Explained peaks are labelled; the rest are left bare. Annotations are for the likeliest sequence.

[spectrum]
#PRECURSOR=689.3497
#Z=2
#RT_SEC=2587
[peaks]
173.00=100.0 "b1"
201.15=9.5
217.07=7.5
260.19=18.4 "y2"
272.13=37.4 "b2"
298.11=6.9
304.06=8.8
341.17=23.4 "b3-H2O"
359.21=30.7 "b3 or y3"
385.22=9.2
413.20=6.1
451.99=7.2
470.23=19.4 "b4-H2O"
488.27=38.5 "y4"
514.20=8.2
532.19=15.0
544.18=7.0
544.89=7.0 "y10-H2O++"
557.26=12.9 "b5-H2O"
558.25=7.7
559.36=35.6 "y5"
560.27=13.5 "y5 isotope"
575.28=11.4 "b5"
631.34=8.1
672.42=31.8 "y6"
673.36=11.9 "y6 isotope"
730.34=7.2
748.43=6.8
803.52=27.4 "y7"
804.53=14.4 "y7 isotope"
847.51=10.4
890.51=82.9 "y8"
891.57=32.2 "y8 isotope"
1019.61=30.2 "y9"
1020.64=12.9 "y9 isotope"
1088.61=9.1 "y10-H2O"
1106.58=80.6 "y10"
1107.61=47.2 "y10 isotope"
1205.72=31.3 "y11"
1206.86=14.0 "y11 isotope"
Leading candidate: [Carbamyl]-EVSESMLAEVLK 90%
Mods: carbamylation on the N-terminus
Calculated mass: 1376.6857 Da
Intensity explained: 86%
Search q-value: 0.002
Observed mass: 1376.685 Da
Residues the ladder does not order: E9-V10, L11-K12

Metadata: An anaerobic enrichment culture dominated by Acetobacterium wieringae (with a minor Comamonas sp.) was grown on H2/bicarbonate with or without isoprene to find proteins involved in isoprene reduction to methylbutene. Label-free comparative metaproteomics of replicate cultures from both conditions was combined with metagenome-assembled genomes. Recorded for this sample: organism: enrichment culture (Acetobacterium wieringae and Comamonas sp.); material: cells; medium: H2/bicarbonate minimal medium; treatment: no isoprene; time: 10 days. The digestion used trypsin. Fragmentation: HCD; instrument: Orbitrap Fusion Lumos. Fragment masses are of low resolution, good to about 0.5 m/z.